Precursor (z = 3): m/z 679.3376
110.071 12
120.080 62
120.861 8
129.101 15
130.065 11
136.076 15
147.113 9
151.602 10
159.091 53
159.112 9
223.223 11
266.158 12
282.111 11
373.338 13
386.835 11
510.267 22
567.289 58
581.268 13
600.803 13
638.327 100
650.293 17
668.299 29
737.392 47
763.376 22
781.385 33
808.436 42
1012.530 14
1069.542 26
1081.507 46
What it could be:
1. IDHNTSLWGGFAVAGPEHK (confidence 0.99)
Explained intensity: 83%; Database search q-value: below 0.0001; Source protein: N-acyl-phosphatidylethanolamine-hydrolyzing phospholipase D family protein (TGME49_320490, A0A125YX08); Organism: Toxoplasma gondii; Precursor neutral mass: 2034.991 Da; Residues the ladder does not order: I1-T5, P16-H18
Fragment ions: 110.071 imm(H), 120.080 imm(F), 129.101 y1-18, 147.113 y1, 159.091 imm(W), 510.267 y4, 567.289 y5, 581.268 b5, 638.327 y6, 650.293 b6-18, 668.299 b6, 737.392 y7, 763.376 b7-18, 781.385 b7, 808.436 y8, 1012.530 y10, 1069.542 y11, 1081.507 b10

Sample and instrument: Derived from Toxoplasma gondii ME49. Sample conditions: strain: ME49; extract: in-gel tryptic digest. Digest: trypsin. Spectra from Orbitrap Eclipse.